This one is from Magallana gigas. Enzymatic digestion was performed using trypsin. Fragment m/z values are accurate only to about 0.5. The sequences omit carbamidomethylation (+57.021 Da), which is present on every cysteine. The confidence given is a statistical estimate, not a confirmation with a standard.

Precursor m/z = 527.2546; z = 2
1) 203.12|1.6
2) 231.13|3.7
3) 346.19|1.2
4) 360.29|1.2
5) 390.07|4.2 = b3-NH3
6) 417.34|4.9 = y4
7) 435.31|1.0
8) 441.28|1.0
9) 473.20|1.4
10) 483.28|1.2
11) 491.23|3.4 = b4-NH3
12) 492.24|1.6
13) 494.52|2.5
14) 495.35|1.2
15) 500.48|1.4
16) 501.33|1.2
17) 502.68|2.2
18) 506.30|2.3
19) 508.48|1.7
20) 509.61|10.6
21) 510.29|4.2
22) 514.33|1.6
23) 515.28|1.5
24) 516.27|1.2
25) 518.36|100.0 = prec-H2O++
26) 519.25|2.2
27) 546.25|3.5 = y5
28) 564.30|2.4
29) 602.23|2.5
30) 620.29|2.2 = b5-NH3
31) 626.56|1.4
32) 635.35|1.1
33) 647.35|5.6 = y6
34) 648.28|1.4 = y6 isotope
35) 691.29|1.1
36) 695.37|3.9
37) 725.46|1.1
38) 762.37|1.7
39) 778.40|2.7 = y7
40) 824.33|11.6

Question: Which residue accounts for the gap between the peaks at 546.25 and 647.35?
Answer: Here the gap is 101.10, a match for threonine (T) with its residue mass of 101.05.

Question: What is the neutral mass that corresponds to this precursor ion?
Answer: 1052.495 Da, calculated as (m/z − 1.00728) × 2.

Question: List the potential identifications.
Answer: QFMTEAAQK (prob. 0.99)

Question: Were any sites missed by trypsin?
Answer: The peptide contains none.

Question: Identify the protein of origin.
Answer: Heat shock 70 kDa protein 12B (A0A8W8KW17), residues 201 to 209 (shared; other genes: 3).